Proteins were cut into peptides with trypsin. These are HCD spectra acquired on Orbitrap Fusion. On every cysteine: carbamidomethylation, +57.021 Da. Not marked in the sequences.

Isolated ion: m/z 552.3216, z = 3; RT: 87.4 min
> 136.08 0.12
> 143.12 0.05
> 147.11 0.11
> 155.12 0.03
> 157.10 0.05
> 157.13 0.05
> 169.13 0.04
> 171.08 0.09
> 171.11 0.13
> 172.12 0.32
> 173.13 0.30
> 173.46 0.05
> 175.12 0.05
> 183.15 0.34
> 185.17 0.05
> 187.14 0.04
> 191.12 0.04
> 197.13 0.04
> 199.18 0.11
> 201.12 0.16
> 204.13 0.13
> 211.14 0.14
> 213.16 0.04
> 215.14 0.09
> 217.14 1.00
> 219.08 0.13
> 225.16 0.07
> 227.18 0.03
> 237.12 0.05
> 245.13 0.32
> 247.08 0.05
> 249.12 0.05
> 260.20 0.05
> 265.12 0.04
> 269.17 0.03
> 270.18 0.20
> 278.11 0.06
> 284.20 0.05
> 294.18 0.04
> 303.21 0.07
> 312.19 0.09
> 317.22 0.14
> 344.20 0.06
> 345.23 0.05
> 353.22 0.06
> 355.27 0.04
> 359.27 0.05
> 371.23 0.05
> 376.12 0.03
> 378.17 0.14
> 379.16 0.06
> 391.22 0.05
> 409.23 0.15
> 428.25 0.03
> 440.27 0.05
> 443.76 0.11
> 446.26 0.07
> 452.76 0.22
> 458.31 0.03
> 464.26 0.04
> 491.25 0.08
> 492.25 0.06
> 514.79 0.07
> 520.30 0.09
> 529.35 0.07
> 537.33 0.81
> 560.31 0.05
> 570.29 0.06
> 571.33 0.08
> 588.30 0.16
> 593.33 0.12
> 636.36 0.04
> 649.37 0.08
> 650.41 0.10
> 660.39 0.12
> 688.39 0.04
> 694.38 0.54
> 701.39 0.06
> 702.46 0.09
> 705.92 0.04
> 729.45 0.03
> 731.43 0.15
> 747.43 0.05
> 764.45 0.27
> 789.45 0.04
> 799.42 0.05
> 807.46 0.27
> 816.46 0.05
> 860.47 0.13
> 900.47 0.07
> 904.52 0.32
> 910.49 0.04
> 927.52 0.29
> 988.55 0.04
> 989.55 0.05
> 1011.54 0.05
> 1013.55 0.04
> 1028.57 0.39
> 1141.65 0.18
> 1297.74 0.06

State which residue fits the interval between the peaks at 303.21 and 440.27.
The match is histidine (H): gap 137.06, residue mass 137.06.

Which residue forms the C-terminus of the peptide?
K, that is, lysine.

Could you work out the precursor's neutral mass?
Subtract 1.00728 from the m/z and multiply the result by 3: 1653.943 Da.

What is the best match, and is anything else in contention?
MLIGVLTYNIPHRK 99%

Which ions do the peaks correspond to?
147.11 y1 | 303.21 y2 | 440.27 y3 | 537.33 y4 | 269.17 y4 2+ | 650.41 y5 | 764.45 y6 | 927.52 y7 | 464.26 y7 2+ | 1028.57 y8 | 514.79 y8 2+ | 1141.65 y9 | 571.33 y9 2+ | 1297.74 y11 | 649.37 y11 2+ | 705.92 y12 2+ | 245.13 b2 | 520.30 y4-NH3 | 747.43 y6-NH3 | 910.49 y7-NH3 | 1011.54 y8-NH3 | 217.14 a2 | 270.18 internal IGV | 284.20 internal LIG | 371.23 internal GVLT | 379.16 internal TYN | 391.22 internal PHR | 492.25 internal LTYN | 136.08 Y immonium
Likely also present: VTPLTFEIGK, charge 2, m/z 552.82; its peaks: 201.12 b2 | 204.13 y2 | 317.22 y3 | 446.26 y4 | 593.33 y5 | 694.38 y6 | 807.46 y7 | 904.52 y8